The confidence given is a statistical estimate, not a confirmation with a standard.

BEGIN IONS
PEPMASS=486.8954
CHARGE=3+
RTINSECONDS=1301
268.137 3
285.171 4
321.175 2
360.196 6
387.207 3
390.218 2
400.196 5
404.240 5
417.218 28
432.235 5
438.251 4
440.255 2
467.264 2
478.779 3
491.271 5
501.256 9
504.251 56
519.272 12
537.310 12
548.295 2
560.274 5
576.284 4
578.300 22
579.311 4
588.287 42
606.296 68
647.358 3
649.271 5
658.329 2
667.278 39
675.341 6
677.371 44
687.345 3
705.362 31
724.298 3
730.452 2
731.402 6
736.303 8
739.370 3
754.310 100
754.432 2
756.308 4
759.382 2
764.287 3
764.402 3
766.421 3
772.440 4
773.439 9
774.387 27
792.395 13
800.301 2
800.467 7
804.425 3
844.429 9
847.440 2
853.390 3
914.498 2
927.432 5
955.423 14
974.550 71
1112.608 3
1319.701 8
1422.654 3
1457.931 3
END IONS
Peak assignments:
360.196: y4
417.218: y5
504.251: y6
667.278: y7
754.310: y8
853.390: y9
432.235: b4
519.272: b5
606.296: b6
705.362: b7
792.395: b8
955.423: b9
400.196: y5-17
649.271: y7-18
736.303: y8-18
268.137: b3-17
501.256: b5-18
588.287: b6-18
687.345: b7-18
774.387: b8-18
404.240: a4
491.271: a5
578.300: a6
677.371: a7
764.402: a8
927.432: a9
Likeliest peptide: RGAFSSVSM(diox)SGGAGR (90%)
Theoretical neutral mass: 1457.6681 Da
Bonds covered: 8 of 14
Protein match: Keratin, type II cytoskeletal 4 (KRT4, P19013)
Organism: Homo sapiens
Order not fixed by the main ion series: R1-F4, G12-R15

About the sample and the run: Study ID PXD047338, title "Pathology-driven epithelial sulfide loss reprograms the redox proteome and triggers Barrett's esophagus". The sample derives from Homo sapiens. Sample conditions: material: esophageal biopsy. Digestion was done with trypsin. Acquired on timsTOF Pro 2.